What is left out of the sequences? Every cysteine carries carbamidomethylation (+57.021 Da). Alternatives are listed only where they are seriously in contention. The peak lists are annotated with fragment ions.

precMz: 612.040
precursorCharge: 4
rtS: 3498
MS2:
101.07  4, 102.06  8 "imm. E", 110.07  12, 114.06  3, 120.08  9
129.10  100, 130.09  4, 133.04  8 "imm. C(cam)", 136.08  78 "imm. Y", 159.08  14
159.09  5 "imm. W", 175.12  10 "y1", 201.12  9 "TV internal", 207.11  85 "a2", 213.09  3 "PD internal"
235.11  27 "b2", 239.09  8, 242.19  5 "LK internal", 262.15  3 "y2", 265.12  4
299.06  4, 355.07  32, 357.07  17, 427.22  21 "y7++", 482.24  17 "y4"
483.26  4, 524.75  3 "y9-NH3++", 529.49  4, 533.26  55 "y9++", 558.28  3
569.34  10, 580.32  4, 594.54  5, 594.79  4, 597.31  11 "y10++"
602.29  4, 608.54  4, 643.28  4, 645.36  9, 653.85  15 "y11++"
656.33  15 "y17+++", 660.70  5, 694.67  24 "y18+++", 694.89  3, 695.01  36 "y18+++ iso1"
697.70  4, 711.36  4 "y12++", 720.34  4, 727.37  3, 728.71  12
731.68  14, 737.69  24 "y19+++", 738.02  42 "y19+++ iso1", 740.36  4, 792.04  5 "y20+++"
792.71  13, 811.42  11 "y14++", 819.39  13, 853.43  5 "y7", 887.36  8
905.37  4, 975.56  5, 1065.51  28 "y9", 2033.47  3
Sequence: AYEDGCKTVDLKPDWGKGYSR
Conf.: 90%
Mods: only the fixed ones; Monoisotopic mass: 2444.1431 Da; Bonds covered: 13 of 20; Protein match: Stress-induced-phosphoprotein 1 (STIP1, P31948); Residues: 57-77; Protein's organism: Homo sapiens; Order not fixed by the main ion series: G5-K7, T8-V9, P13-D14, W15-K17, G18-Y19

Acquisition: Sampled organism(s): Homo sapiens. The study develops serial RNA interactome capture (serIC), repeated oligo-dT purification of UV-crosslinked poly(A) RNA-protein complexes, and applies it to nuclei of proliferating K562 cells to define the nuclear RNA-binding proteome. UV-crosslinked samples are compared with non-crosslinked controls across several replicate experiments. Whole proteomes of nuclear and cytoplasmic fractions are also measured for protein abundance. Recorded for this sample: strain: K562; material: cytoplasmic fraction; extract: total protein; method: nanoLC-MS/MS Q Exactive Plus, data-dependent. Proteins were subjected to digestion with trypsin. Fragmentation | HCD.